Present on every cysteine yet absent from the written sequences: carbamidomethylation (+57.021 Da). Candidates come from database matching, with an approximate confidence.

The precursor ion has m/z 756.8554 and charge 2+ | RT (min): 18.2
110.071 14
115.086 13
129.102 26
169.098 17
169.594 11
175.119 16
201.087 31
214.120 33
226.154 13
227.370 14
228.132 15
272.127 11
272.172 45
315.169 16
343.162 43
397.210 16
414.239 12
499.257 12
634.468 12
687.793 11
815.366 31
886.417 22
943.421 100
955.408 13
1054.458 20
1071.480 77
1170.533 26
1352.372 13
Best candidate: AAAEVQGAGNENEPR
Match confidence: 99%
Modifications: none
Error: -0.1 ppm
Protein match: Na(+)/H(+) exchange regulatory cofactor NHE-RF1 (NHERF1, O14745)
Position in protein: 124-138
Protein's organism: Homo sapiens
Measured neutral mass: 1511.696 Da
Specificity: one end was not made by the enzyme
Assignments: y1 175.119, y2 272.172, y7 815.366, y8 886.417, y9 943.421, y10 1071.480, b3 214.120, b4 343.162, y10-17 1054.458, a2 115.086, a4 315.169, int(AE) 201.087, int(AAE) 272.127

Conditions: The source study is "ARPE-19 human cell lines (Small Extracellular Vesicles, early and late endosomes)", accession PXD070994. The specimen is from Homo sapiens. Enzyme: trypsin. These spectra were measured on Q Exactive HF.